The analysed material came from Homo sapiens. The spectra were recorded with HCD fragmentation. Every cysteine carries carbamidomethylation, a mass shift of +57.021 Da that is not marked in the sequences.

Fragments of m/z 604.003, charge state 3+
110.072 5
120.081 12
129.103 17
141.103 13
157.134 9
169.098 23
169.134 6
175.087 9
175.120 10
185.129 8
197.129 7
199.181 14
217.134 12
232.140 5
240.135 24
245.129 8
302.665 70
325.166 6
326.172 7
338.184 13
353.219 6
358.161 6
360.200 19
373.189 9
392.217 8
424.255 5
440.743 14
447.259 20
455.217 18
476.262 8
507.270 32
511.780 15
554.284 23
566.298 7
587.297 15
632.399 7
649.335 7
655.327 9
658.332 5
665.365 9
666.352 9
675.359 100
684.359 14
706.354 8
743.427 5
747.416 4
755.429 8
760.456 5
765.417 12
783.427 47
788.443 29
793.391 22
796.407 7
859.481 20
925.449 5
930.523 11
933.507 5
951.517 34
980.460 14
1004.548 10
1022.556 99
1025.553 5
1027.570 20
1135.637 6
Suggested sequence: KTPVEEVPAAIAPFQGR (99%)
Molecular formula: C82H132N22O24
Intensity explained: 82%
Cleavages seen: 11 of 16
Protein match: Splicing factor 3B subunit 3 (SF3B3, Q15393)
Species: Homo sapiens
Peak labels: y6 at 675.36, b10 at 1022.56, y5^2 at 302.67, b7 at 783.43, b9 at 951.52, y4 at 507.27, y7 at 788.44, internal PAA at 240.14, internal PVEEV at 554.28, internal PA at 169.10, y8 at 859.48, y10 at 1027.57, y3 at 360.20, internal PVEE at 455.22, y5-17 at 587.30, b10^2 at 511.78, b8^2 at 440.74, b6 at 684.36, y6^2 at 338.18, internal PA-28 at 141.10, b7-18 at 765.42, imm. F at 120.08, internal PF-28 at 217.13, y9 at 930.52, y1 at 175.12, b10-18 at 1004.55, internal AI-28 at 157.13, b6-18 at 666.35, internal PFQ at 373.19, a7 at 755.43, b9^2 at 476.26, b7^2 at 392.22, internal PF at 245.13, internal AI at 185.13, internal PV at 197.13, internal PVE at 326.17, internal PV-28 at 169.13, b11 at 1135.64, internal VEE at 358.16, internal PAAI at 353.22, y2 at 232.14, y6-17 at 658.33, internal PAAIA at 424.26, b9-18 at 933.51